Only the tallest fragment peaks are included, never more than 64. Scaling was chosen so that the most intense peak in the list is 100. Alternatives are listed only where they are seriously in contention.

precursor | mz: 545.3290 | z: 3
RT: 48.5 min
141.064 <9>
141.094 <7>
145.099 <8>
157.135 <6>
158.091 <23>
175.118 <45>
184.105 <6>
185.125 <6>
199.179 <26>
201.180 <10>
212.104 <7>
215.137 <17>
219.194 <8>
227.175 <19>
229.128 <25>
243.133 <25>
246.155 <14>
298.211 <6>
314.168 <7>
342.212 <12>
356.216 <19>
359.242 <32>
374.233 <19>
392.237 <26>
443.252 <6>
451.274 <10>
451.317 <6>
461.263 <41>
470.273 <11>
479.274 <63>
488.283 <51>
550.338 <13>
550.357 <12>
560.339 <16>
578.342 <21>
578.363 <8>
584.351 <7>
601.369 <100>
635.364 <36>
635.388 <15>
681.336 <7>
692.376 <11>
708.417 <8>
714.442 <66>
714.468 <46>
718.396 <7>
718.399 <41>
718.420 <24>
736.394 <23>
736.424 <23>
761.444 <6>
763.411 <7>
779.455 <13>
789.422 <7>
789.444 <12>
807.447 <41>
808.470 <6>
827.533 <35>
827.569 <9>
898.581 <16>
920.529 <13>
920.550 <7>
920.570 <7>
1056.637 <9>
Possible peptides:
1. (itraq8)-SSVGTALLLELAR	99%
PTMs: an iTRAQ 8-plex tag on the N-terminus; Molecular formula: C65[13C]7H128N19[15N]O22; Calculated mass: 1632.9717 Da; Mass error: -4.0 ppm; Intensity explained: 71%; Bond coverage: 11 of 12; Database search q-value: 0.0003; Neutral mass: 1632.965 Da; Stretches of unproven order: S1-S2
Marked peaks: y1 175.12 | y2 246.16 | y3 359.24 | y4 488.28 | y5 601.37 | y6 714.44 | y7 827.53 | y8 898.58 | y10 1056.64 | y11 2+ 578.36 | b2 479.27 | b3 578.34 | b4 635.36 | b6 807.45 | b7 920.53 | y1-NH3 158.09 | y2-NH3 229.13 | y3-NH3 342.21 | y4-H2O 470.27 | b2-H2O 461.26 | b3-H2O 560.34 | b5-H2O 718.40 | b6-H2O 789.44 | a2 451.27 | a3 550.36 | a6 779.46 | int(LL-CO) 199.18 | int(LE-CO) 215.14 | int(LL) 227.18 | int(LE) 243.13 | int(ALL) 298.21 | int(ELA) 314.17 | int(LLE) 356.22

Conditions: The sample under study is from Felis catus. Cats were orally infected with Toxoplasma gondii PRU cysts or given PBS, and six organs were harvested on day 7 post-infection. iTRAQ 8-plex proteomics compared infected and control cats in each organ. Sample conditions: time: 7 days post-infection. Proteins were proteolysed with trypsin. Acquired on TripleTOF 5600.